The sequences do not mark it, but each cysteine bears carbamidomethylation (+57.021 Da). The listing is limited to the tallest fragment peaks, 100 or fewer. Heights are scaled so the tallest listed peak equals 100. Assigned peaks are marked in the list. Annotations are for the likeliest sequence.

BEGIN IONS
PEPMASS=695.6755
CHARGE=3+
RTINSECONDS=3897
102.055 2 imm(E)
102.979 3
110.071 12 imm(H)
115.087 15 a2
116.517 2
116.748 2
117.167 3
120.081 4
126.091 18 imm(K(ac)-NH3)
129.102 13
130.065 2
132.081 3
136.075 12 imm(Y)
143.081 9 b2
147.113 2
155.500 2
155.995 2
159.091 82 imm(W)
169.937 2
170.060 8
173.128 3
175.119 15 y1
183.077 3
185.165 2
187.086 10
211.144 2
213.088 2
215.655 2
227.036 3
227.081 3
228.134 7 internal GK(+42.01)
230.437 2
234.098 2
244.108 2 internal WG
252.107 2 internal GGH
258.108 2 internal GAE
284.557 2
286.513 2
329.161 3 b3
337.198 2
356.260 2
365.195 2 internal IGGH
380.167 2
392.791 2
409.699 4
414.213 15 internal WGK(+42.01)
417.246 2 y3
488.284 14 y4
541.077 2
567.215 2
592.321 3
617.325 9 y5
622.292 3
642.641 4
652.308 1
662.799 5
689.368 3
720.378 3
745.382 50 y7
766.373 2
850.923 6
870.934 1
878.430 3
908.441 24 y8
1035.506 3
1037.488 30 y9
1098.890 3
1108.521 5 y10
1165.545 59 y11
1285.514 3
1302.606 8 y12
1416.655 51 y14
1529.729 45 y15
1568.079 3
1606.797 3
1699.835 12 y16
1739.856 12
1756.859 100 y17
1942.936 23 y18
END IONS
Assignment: AAWGK(+42.01)IGGHGAEYGAEALER (99%)
Mods: acetylation on K5; Intensity explained: 80%; Backbone bonds with an ion: 15 of 19; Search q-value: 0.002

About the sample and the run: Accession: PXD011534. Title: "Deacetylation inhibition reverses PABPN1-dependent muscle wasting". The biological material was derived from Mus musculus. Cleaved with trypsin. Source instrument: Q Exactive.